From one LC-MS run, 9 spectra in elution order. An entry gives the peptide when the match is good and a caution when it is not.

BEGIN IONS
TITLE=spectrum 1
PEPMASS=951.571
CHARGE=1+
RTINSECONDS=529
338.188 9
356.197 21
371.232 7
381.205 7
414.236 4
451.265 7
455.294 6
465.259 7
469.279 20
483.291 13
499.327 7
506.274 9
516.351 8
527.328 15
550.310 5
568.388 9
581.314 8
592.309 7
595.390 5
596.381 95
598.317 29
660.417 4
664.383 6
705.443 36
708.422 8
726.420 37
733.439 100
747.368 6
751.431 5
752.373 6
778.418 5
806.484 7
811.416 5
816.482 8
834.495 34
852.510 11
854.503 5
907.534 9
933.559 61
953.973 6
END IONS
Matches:
#1 PKKEIHTV (0.99)
Annotation:
338.188	y3-H2O
356.197	y3
371.232	KEI internal
451.265	y4-H2O
455.294	a4
469.279	y4
483.291	b4
499.327	KKEI internal
568.388	a5
596.381	b5
598.317	y5
705.443	a6
708.422	y6-H2O
726.420	y6
733.439	b6
806.484	a7
816.482	b7-H2O
834.495	b7
854.503	y7
933.559	parent-H2O

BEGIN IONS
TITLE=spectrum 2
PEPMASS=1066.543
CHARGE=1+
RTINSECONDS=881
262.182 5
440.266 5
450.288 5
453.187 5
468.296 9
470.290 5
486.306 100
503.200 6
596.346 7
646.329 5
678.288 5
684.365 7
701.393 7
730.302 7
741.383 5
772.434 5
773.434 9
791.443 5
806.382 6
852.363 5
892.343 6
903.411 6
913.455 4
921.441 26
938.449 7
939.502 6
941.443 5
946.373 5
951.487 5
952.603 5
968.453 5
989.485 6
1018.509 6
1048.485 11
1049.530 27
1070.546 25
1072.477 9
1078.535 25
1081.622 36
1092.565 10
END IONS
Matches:
#1 YMASQPKNK (0.99)
Annotation:
453.187	b4
468.296	y4-H2O
486.306	y4
678.288	b6
684.365	y6-NH3
701.393	y6
772.434	y7
806.382	b7
903.411	b8-NH3
1049.530	parent-NH3

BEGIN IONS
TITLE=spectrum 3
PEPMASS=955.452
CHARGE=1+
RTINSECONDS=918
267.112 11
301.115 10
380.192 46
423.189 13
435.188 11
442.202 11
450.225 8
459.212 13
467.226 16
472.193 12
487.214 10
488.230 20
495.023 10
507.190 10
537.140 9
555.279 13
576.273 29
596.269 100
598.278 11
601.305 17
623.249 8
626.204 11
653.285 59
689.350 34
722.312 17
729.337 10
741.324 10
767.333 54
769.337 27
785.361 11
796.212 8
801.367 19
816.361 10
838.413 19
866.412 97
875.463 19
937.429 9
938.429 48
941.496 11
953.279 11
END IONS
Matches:
#1 HEISEGNVA (0.99)
Annotation:
267.112	b2
301.115	EGN internal
380.192	b3
459.212	EISE internal
467.226	b4
472.193	y5-NH3
576.273	y6
596.269	b5
653.285	b6
689.350	y7
767.333	b7
801.367	y8-NH3
838.413	a8
866.412	b8
937.429	parent-H2O
938.429	parent-NH3

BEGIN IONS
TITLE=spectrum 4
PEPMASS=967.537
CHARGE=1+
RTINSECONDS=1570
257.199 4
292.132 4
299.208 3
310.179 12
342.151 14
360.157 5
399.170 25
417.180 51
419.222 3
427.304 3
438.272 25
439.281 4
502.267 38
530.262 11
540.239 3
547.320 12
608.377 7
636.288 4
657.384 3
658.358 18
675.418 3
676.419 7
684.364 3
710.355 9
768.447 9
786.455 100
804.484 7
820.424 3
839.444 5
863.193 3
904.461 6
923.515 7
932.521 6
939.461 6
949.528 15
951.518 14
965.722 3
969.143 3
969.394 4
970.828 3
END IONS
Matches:
#1 [-17.0265]-QFTGIKKY (0.99)
Annotation:
257.199	KK internal
299.208	GIK internal
310.179	y2
360.157	b3
399.170	b4-H2O
417.180	b4
427.304	GIKK internal
438.272	y3
439.281	y3 M+1
502.267	a5
530.262	b5
608.377	y5
658.358	b6
768.447	b7-H2O
786.455	b7
949.528	parent-H2O

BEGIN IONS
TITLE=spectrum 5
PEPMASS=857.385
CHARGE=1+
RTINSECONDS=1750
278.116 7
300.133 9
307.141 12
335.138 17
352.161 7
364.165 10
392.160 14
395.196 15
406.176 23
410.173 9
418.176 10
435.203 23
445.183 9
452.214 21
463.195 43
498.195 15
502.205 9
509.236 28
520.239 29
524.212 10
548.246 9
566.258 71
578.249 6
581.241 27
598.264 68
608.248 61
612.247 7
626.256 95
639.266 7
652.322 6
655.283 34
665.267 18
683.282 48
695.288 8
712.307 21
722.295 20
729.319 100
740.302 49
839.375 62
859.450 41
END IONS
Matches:
#1 GAYGGGYGGV (0.99)
Annotation:
278.116	YGG internal
335.138	YGGG internal
395.196	y4
406.176	b5
435.203	a6
445.183	b6-H2O
452.214	y5
463.195	b6
509.236	y6
566.258	y7
598.264	a7
608.248	b7-H2O
626.256	b7
655.283	a8
665.267	b8-H2O
683.282	b8
712.307	a9
722.295	b9-H2O
729.319	y8
740.302	b9
839.375	parent-H2O

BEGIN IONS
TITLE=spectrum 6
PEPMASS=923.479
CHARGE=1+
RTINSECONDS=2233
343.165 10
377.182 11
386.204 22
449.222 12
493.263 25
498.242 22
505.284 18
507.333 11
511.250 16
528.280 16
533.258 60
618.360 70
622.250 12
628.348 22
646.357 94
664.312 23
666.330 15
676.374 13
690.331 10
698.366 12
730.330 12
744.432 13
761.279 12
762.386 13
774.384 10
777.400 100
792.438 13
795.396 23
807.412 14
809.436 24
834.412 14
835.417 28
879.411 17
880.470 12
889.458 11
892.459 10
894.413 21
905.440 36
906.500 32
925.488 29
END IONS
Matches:
#1 KEAGFLMGA (0.99)
Annotation:
386.204	b4
449.222	GFLM internal
618.360	a6
628.348	b6-H2O
646.357	b6
666.330	y7
777.400	b7
834.412	b8
905.440	parent-H2O

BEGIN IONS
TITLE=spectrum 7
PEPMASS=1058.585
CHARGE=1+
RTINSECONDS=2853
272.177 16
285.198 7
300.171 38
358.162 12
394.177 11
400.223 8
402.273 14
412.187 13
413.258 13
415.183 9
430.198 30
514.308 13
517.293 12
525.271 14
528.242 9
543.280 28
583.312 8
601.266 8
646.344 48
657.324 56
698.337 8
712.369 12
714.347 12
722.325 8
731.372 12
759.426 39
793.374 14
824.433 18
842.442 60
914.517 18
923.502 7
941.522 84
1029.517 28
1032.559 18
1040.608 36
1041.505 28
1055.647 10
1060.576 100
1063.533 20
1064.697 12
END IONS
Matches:
#1 WLIEDGKVV (0.99)
Annotation:
272.177	a2
285.198	GKV internal
300.171	b2
358.162	IED internal
400.223	DGKV internal
402.273	y4
413.258	b3
415.183	IEDG internal
430.198	EDGK internal
517.293	y5
646.344	y6
657.324	b5
714.347	b6
759.426	y7
824.433	b7-H2O
842.442	b7
923.502	b8-H2O
941.522	b8

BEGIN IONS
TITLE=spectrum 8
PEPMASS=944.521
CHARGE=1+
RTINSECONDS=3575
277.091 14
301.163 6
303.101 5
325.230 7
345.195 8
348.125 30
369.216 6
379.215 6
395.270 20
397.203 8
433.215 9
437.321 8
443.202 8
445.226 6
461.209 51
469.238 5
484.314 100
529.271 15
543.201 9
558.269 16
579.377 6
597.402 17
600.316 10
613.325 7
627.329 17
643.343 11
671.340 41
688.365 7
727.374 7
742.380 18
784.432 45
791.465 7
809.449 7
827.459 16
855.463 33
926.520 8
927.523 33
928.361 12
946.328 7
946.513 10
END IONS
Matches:
#1 M[+15.9949]EALPLLAA (0.75)
#2 DTMLPLALA (0.20)
The fragments do not clearly separate these candidates.
Annotation, taking the likeliest candidate:
277.091	b2
348.125	b3
395.270	ALPL internal
433.215	a4
437.321	LPLL internal
443.202	b4-H2O
461.209	b4
484.314	y5
558.269	b5
597.402	y6
643.343	a6
671.340	b6
784.432	b7
791.465	b8-CH4SO
855.463	b8
926.520	parent-H2O

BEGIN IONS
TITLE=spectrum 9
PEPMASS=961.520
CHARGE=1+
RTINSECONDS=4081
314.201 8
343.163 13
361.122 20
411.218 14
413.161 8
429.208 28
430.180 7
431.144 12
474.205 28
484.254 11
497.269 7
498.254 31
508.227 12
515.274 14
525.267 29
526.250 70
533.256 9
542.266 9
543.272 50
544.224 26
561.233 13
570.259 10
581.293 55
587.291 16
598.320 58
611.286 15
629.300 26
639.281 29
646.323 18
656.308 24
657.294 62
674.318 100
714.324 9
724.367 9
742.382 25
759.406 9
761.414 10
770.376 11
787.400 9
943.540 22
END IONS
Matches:
#1 SLLDNMIGV (0.99)
Annotation:
314.201	b3
343.163	LDN internal
411.218	b4-H2O
474.205	LDNM internal
515.274	a5
525.267	b5-H2O
526.250	b5-NH3
533.256	y5
543.272	b5
646.323	a6
656.308	b6-H2O
657.294	b6-NH3
674.318	b6
759.406	a7
761.414	y7
770.376	b7-NH3
787.400	b7

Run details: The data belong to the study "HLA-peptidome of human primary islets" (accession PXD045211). Derived from Homo sapiens. The sample: material: pancreatic islets; clinical group: non-diabetic donor; treatment: none (untreated); extract: HLA class I-bound peptides (W6/32 immunoprecipitation). Measurement was carried out with no protease digestion. Measured on timsTOF SCP.